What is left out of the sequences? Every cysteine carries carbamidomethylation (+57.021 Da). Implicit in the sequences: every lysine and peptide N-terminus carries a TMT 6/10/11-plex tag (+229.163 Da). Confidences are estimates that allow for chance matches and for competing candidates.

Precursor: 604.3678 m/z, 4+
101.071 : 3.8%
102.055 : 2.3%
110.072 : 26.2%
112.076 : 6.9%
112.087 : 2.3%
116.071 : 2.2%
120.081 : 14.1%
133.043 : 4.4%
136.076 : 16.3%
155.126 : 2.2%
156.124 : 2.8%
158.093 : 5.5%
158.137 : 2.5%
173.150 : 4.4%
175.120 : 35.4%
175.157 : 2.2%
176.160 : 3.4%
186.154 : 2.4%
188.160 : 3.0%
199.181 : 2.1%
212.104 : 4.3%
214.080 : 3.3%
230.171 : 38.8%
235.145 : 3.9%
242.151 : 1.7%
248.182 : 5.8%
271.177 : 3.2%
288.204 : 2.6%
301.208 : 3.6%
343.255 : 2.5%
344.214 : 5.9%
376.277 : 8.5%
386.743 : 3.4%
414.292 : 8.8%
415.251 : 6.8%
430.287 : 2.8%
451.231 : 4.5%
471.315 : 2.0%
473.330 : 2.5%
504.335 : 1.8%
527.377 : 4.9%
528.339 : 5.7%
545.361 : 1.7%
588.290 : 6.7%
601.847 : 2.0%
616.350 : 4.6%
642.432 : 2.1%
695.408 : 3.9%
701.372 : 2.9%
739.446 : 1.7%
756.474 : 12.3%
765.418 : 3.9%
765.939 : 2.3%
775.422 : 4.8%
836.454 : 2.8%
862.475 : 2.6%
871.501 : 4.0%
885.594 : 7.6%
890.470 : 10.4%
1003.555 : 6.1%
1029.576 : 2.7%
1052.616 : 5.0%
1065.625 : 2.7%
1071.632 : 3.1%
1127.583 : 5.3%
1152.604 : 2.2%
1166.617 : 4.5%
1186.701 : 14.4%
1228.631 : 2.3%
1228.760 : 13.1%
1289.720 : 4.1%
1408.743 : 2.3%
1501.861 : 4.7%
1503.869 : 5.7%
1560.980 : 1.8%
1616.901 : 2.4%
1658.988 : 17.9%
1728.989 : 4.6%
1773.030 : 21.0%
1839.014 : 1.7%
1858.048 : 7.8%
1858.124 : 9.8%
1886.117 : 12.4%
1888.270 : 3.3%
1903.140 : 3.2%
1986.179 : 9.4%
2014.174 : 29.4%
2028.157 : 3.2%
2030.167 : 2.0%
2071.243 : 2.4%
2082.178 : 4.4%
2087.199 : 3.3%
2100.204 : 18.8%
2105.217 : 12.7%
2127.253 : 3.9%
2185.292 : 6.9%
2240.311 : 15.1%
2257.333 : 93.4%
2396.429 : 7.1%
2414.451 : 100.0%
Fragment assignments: 175.120 (y1 +R), 288.204 (y2 +L), 642.432 (y5 +LQI), 756.474 (y6 +N), 871.501 (y7 +D), 1228.760 (y8 +K), 2071.243 (y13), 344.214 (b1 +N), 415.251 (b2 +A), 528.339 (b3 +L), 885.594 (b4 +K), 1186.701 (b6 +WD), 1658.988 (b8 +KD), 1773.030 (b9 +N), 1886.117 (b10 +L), 2014.174 (b11 +Q), 2127.253 (b12 +I), 158.093 (y1-17), 271.177 (y2-17), 739.446 (y6-17), 1858.124 (a10), 1986.179 (a11), 2414.451 (prec), 101.071 (Q immonium), 112.087 (R-17 immonium), 230.171 (cleaved tag)
Putative peptide: NALKWDKDNLQILR, secure
Elemental formula: C101[13C]12H187N26[15N]3O28; Calculated monoisotopic mass: 2413.4414 Da; Precursor error: +0.3 ppm; Explained intensity: 45%; Bond coverage: 12 of 13; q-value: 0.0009; Protein: N-alpha-acetyltransferase 15, NatA auxiliary subunit (NAA15, Q9BXJ9); Location: 105-118; Protein's organism: Homo sapiens; Precursor neutral mass: 2413.442 Da; Residues whose order the peaks leave open: W5-D6

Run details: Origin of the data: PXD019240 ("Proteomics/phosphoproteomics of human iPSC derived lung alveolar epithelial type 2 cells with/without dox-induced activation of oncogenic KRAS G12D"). Organism: Homo sapiens. Recorded for this sample: strain: iPSC line with NKX2-1 GFP and SFTPC tdTomato reporters; material: iPSC-derived alveolar epithelial type 2 cells; genotype: doxycycline-inducible KRAS G12D in AAVS1; extract: whole proteome; tmt mix: doxycycline vs vehicle. Proteolysis was carried out with trypsin. The mass spectrometer used for acquisition was Q Exactive HF-X. These are deconvoluted peaks, so an ion of higher charge, the precursor included, can appear at its 1+ m/z.